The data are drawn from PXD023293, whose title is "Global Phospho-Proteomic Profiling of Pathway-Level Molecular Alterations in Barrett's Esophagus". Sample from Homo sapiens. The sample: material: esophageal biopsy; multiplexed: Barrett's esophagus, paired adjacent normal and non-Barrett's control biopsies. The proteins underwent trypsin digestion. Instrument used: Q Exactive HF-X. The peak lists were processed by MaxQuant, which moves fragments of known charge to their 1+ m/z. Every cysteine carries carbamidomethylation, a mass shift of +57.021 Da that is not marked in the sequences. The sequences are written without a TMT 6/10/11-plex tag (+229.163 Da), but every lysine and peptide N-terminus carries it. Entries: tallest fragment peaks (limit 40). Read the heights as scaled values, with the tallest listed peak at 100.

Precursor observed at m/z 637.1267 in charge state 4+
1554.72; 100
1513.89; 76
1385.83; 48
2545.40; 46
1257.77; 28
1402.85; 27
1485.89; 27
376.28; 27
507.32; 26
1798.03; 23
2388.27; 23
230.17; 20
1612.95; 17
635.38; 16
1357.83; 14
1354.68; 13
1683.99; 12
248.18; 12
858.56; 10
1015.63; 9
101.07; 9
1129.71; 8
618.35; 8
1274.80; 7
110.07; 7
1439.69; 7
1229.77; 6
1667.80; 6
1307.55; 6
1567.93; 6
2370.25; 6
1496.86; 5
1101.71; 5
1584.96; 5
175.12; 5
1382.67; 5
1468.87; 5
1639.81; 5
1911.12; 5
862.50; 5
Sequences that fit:
1. RKDSAIQQQVANLQMK	high, 99%
Modified residues: only the fixed ones; Molecular formula: C101[13C]12H196N29[15N]3O31S; Monoisotopic mass: 2544.4779 Da; Precursor error: -0.1 ppm; Share of listed intensity explained: 58%; Protein: Cytoplasmic dynein 1 heavy chain 1 (DYNC1H1, Q14204); Position in protein: 1227-1242; Protein's organism: Homo sapiens; Observed mass: 2544.478 Da
Identified fragments:
- imm Q, 101.07
- intact tag, 230.17
- y1, 376.28
- y2, 507.32
- y3-NH3, 618.35
- y3, 635.38
- b3, 858.56
- y5, 862.50
- a6, 1101.71
- b6, 1129.71
- a7, 1229.77
- b7, 1257.77
- a8, 1357.83
- b8, 1385.83
- a9, 1485.89
- b9-NH3, 1496.86
- b9, 1513.89
- a10, 1584.96
- b10, 1612.95
- b11, 1683.99
- b12, 1798.03
- b13, 1911.12